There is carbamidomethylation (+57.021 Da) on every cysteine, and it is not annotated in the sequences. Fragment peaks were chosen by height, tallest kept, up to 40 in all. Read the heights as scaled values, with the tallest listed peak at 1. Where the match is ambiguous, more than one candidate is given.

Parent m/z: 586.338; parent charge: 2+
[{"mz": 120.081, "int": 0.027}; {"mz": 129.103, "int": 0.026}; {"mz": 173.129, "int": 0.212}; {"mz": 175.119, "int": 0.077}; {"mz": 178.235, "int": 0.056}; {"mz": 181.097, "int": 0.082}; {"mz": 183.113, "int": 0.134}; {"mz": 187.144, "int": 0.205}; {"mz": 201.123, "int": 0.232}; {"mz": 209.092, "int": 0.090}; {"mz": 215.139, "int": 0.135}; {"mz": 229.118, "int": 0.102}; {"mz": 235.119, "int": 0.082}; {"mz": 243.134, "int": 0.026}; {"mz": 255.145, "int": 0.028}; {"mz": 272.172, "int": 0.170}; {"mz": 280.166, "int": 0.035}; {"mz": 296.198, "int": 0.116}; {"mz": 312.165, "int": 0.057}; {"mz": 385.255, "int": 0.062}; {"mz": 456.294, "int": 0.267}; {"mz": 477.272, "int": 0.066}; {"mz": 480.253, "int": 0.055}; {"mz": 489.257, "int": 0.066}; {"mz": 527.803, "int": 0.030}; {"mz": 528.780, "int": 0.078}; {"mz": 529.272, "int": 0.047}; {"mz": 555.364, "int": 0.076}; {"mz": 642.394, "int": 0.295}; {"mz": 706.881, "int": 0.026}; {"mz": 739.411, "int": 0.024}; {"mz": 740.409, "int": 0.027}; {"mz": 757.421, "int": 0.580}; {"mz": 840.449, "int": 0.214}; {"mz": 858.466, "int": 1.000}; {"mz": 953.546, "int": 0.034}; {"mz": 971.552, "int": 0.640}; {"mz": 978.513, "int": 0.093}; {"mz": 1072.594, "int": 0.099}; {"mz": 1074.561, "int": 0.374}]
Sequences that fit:
1. VTLTDSVALPR, 99%
Modified residues: none; Chemical formula: C51H90N14O17; Monoisotopic mass: 1170.6608 Da; Measured neutral mass: 1170.661 Da; Order taken from the database: none
Matched peaks: 173.129 a(2) | 175.119 y(1) | 183.113 b(2)-H2O | 187.144 int TL-CO | 201.123 b(2) | 215.139 int TL | 255.145 y(2)-NH3 | 272.172 y(2) | 296.198 b(3)-H2O | 385.255 y(3) | 456.294 y(4) | 477.272 y(9)-H2O²⁺ | 527.803 y(10)-H2O²⁺ | 555.364 y(5) | 642.394 y(6) | 739.411 y(7)-H2O | 757.421 y(7) | 858.466 y(8) | 953.546 y(9)-H2O | 971.552 y(9) | 1072.594 y(10)

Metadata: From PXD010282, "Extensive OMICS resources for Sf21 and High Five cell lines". Species listed for the study: Spodoptera frugiperda and Trichoplusia ni. The sample: strain: High Five; material: cells; extract: tryptic peptides, high pH reversed-phase prefractionated; method: MaxQuant Andromeda peak list, HCD FTMS. Protein cleavage by trypsin. Fragment peaks have been charge-reduced to 1+ wherever their charge could be determined.